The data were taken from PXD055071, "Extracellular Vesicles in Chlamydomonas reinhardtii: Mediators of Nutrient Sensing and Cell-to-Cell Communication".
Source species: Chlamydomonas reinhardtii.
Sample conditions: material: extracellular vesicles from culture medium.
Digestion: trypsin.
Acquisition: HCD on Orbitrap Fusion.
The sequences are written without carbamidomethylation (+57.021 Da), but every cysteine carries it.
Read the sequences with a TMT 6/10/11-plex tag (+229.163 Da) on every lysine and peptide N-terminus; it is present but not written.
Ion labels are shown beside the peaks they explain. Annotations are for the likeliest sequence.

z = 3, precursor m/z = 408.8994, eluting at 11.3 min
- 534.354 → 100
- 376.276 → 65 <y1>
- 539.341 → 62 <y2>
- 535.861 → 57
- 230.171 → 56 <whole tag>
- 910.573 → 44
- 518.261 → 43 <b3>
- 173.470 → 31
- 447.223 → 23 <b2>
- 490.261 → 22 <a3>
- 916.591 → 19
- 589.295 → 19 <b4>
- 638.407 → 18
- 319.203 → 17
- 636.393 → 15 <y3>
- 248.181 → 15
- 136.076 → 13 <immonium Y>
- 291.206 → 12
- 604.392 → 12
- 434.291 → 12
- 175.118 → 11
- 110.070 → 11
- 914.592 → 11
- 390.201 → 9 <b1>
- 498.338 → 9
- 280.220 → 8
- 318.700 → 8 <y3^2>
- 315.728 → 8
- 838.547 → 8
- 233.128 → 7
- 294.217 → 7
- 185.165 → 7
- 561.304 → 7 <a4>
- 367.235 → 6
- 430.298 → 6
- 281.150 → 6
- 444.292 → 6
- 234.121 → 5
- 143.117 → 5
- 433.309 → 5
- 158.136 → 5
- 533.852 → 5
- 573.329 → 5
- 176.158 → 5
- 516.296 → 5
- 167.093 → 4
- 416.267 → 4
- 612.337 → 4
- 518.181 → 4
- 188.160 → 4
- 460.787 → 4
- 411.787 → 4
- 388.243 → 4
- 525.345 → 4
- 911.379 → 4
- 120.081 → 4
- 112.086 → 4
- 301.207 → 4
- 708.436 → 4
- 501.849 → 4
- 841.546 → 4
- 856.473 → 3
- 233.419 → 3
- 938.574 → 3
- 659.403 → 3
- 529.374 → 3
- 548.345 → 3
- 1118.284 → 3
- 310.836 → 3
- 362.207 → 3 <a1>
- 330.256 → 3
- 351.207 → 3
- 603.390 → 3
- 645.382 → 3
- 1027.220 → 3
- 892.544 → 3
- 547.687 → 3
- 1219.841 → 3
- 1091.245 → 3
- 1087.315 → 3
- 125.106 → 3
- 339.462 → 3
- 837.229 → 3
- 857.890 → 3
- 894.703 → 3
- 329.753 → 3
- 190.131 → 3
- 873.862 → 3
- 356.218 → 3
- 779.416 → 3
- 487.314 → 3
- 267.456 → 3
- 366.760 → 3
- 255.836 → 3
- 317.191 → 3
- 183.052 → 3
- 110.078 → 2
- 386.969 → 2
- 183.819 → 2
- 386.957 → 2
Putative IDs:
#1 CGAAPYK (firm)
Mods: only the fixed ones; Monoisotopic mass: 1223.6738 Da; Precursor mass error: +2.1 ppm; Matched intensity: 34%; Protein: Pherophorin domain-containing protein (CHLRE_07g330750v5, A0A2K3DJV6); Stretches of unproven order: none